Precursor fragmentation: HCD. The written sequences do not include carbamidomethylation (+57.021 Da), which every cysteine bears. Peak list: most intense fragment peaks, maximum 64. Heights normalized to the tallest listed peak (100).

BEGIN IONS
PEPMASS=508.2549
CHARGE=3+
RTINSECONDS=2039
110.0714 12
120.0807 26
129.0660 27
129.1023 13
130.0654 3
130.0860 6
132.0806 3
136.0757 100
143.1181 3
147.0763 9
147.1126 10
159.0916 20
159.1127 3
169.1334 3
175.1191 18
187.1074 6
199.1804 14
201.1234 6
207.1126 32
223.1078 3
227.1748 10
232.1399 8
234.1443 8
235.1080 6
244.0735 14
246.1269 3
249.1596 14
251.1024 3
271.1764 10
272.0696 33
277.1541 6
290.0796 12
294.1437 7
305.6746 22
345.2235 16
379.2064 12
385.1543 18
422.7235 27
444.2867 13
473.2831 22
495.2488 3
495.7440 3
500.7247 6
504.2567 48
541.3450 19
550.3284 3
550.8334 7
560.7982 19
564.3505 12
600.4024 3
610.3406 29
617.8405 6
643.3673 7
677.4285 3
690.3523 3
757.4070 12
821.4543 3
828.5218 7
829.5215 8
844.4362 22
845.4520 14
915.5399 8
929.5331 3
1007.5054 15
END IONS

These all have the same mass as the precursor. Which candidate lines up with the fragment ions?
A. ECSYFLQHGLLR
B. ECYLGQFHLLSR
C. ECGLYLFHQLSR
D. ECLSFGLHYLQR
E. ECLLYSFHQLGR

E.

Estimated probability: 99%
Explained peaks: 110.0714 is H immonium, 120.0807 is F immonium, 136.0757 is Y immonium, 175.1191 is y(1), 199.1804 is int. LL-CO, 207.1126 is int. SF-CO, 223.1078 is int. YS-CO, 227.1748 is int. LL, 232.1399 is y(2), 235.1080 is int. SF, 249.1596 is int. LY-CO, 251.1024 is int. YS, 272.0696 is b(2)-H2O, 277.1541 is int. LY, 290.0796 is b(2), 305.6746 is y(5)(2+), 345.2235 is y(3), 379.2064 is y(6)(2+), 385.1543 is b(3)-H2O, 422.7235 is y(7)(2+), 473.2831 is y(4), 495.2488 is y(8)-H2O(2+), 495.7440 is y(8)-NH3(2+), 504.2567 is y(8)(2+), 560.7982 is y(9)(2+), 610.3406 is y(5), 757.4070 is y(6), 844.4362 is y(7), 1007.5054 is y(8)